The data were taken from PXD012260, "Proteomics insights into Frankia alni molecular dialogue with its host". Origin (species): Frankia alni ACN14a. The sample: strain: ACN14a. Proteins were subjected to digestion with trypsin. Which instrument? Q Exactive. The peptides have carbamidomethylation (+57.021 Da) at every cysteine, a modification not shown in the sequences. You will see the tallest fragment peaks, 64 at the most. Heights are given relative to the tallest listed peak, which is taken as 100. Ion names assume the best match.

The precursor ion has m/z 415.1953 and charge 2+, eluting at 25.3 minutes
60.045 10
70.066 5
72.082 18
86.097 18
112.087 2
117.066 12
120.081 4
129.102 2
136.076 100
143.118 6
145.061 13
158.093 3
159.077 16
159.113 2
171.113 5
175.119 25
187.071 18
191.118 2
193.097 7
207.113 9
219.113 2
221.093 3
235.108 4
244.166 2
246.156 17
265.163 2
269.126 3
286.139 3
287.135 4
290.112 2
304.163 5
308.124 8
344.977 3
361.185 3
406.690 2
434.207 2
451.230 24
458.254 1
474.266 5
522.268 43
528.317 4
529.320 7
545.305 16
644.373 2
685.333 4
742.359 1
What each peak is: 175.119 = y1+ +R | 304.163 = y2+ +E | 451.230 = y3+ +F | 522.268 = y4+ +A | 685.333 = y5+ +Y | 742.359 = y6+ +G | 145.061 = b2+ +SG | 308.124 = b3+ +Y | 158.093 = y1-NH3+ | 287.135 = y2-NH3+ | 434.207 = y3-NH3+ | 290.112 = b3-H2O+ | 60.045 = a1+ | 117.066 = a2+ | 191.118 = internal-AF-CO | 193.097 = internal-GY-CO | 207.113 = internal-YA-CO | 219.113 = internal-AF | 221.093 = internal-GY | 235.108 = internal-YA | 112.087 = R-NH3 immonium | 120.081 = F immonium | 136.076 = Y immonium
Call: SGYAFER
Estimated confidence: near certain, 99%
Modifications: none
Calculated mass: 828.3766 Da
Cleavages seen: 6 of 6
Protein match: Proteasome-associated ATPase (arc, Q0RLU1)
Protein positions: 219-225
Protein's organism: Frankia alni
Observed mass: 828.376 Da
Order taken from the database: none